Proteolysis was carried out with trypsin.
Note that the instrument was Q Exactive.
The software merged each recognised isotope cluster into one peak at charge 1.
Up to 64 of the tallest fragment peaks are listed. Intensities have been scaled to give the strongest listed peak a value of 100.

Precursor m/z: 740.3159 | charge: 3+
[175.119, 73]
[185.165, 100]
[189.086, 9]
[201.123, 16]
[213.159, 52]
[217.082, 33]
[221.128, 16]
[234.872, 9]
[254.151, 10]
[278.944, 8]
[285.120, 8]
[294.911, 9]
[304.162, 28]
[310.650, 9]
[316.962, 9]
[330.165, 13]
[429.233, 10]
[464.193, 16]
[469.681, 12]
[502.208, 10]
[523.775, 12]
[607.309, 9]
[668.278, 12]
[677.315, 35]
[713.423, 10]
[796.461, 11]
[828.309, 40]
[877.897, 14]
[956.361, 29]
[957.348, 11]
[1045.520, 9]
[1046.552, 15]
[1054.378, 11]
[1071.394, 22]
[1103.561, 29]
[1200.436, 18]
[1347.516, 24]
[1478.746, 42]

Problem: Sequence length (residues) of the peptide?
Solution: Residues: 19.

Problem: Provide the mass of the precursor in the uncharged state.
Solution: 2217.926 Da, the result of (m/z minus 1.00728) times 3.

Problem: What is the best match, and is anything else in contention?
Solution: VISELGDSAFEDQC[Trioxidation]GRC[Carbamidomethyl]ER - 0.85

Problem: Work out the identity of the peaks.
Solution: y1 (175.119); a2 (185.165); int(SE-CO) (189.086); int(IS) (201.123); b2 (213.159); int(SE) (217.082); y2 (304.162); y4^2+ (310.650); int(ISE) (330.165); b4 (429.233); y3 (464.193); y7-H2O^2+ (469.681); y5 (677.315); y6 (828.309); y7 (956.361); y8 (1071.394); y9 (1200.436); y10 (1347.516)

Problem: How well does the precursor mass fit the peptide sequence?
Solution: The deviation from the calculated m/z of 740.3162 is -0.4 ppm.

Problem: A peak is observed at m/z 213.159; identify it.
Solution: The ion b2 accounts for m/z 213.159: the first 2 residues (VI), charge 1+.